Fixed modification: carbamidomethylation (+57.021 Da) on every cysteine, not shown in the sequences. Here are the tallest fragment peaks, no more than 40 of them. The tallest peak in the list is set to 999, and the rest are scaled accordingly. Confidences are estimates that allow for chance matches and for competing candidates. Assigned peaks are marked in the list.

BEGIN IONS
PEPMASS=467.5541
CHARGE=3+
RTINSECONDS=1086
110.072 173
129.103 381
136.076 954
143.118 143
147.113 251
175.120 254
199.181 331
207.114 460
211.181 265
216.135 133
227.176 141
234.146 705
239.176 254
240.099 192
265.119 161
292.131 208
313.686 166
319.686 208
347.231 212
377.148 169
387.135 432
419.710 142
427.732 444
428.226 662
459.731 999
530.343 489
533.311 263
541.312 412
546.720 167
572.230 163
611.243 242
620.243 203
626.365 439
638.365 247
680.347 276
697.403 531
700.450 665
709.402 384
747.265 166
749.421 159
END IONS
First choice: unassigned

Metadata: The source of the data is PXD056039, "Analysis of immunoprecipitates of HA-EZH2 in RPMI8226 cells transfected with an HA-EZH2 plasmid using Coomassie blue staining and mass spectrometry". Organism(s): Homo sapiens. Digestion of the proteins employed trypsin. Measured on LTQ Orbitrap (HCD).